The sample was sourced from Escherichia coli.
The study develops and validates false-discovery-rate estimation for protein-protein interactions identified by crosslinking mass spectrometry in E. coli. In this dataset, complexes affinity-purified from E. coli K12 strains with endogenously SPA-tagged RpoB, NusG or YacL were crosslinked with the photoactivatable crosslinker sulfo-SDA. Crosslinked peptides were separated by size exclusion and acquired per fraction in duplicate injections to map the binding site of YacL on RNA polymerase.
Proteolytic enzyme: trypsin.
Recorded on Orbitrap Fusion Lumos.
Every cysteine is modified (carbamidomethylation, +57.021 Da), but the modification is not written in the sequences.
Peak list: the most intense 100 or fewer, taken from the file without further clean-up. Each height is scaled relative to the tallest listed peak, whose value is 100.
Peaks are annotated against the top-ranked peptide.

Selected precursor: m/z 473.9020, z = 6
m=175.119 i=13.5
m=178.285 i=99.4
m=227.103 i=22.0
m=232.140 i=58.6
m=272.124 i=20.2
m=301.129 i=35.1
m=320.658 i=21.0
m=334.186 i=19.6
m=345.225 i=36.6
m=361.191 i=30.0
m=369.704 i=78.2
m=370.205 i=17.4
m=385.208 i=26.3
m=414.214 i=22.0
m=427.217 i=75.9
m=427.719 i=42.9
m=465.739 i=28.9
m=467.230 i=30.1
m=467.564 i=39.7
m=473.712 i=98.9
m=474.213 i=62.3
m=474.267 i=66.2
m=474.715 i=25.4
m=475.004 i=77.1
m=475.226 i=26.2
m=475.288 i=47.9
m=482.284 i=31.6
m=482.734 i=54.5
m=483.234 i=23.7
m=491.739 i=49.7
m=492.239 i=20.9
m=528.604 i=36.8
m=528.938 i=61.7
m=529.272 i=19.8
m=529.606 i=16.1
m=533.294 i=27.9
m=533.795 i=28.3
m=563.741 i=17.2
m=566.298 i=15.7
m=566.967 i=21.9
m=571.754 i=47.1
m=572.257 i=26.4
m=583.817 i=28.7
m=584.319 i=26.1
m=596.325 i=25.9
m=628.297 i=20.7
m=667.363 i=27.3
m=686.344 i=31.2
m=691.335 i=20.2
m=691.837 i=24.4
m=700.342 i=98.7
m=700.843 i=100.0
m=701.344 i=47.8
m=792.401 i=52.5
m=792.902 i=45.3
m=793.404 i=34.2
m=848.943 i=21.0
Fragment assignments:
- 175.12: y1
- 227.10: internal-PE
- 232.14: y2
- 301.13: internal-YH
- 320.66: b5(2+)
- 334.19: y6(2+)
- 345.23: y3
- 361.19: y7-NH3(2+)
- 369.70: y7(2+)
- 370.21: y7(2+) 13C
- 414.21: b3
- 427.22: y8(2+)
- 427.72: y8(2+) 13C
- 467.23: b12(3+)
- 467.56: b12(3+) 13C
- 482.28: y4
- 482.73: y9-H2O(2+)
- 483.23: y9-H2O(2+) 13C
- 491.74: y9(2+)
- 492.24: y9(2+) 13C
- 528.60: b14(3+)
- 528.94: b14(3+) 13C
- 529.27: b14(3+) 13C2
- 529.61: b14(3+) 13C3
- 566.30: b15(3+)
- 571.75: y10(2+)
- 572.26: y10(2+) 13C
- 596.33: y5
- 628.30: y11(2+)
- 667.36: y6
- 691.34: b12-H2O(2+)
- 691.84: b12-H2O(2+) 13C
- 700.34: b12(2+)
- 700.84: b12(2+) 13C
- 701.34: b12(2+) 13C2
- 792.40: b14(2+)
- 792.90: b14(2+) 13C
- 793.40: b14(2+) 13C2
- 848.94: b15(2+)
Ranking:
  IYHPEPLTSHSHIALCEDAANHIGR (high)
Mods: only the fixed ones; Calculated monoisotopic mass: 2837.3667 Da; Precursor error: +0.6 ppm; Bonds covered: 14 of 24; Source protein: Ribosomal RNA small subunit methyltransferase E (rsmE, P0AGL7); Protein's organism: Escherichia coli; Observed mass: 2837.368 Da; Residues the ladder does not order: I1-H3, P4-E5, P6-H12, I13-A14